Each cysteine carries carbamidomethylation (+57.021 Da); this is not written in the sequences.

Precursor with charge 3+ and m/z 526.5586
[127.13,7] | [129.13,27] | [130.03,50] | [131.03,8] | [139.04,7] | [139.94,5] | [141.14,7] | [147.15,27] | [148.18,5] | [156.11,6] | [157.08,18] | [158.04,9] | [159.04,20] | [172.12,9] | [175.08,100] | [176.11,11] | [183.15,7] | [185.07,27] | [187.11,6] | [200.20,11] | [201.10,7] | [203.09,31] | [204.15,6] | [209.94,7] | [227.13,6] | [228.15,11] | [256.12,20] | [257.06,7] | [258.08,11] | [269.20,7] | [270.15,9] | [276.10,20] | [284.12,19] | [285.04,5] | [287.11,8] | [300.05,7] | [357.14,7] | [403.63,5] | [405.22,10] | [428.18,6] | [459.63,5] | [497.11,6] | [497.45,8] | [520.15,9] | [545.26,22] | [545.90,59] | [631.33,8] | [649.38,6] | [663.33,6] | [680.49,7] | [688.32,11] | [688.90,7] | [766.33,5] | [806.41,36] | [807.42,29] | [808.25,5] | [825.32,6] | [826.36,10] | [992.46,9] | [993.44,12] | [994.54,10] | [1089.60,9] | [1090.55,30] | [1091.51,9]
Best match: DSDGNPWGTKDEEK (firm)
Monoisotopic mass: 1576.6641 Da
Precursor mass error: -6.4 ppm
Explained intensity: 43%
Bonds covered: 8 of 13
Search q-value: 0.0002
Source protein: CBM1 domain-containing protein (AB1Y20_011155, A0AB34IL09)
Position in protein: 118-131
Order not shown by the fragments: D1-S2, D3-N5, G8-K10
Marked peaks:
147.15,y1
276.10,y2
405.22,y3
520.15,y4
806.41,y7
403.63,y7^2+
992.46,y8
1089.60,y9
545.26,y9^2+
688.32,y12^2+
203.09,b2
129.13,y1-H2O
258.08,y2-H2O
185.07,b2-H2O
300.05,b3-H2O
357.14,b4-H2O
175.08,a2
159.04,W immonium

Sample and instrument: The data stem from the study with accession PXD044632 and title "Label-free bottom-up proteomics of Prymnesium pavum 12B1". Source species: Prymnesium parvum. Sample details: strain: 12B1; material: lyophilized cell pellet; extract: tryptic peptides (urea/SDS lysate). Digested with trypsin. Instrument: Orbitrap Fusion (fragmentation by HCD). Expect fragment mass errors of up to 0.5 m/z.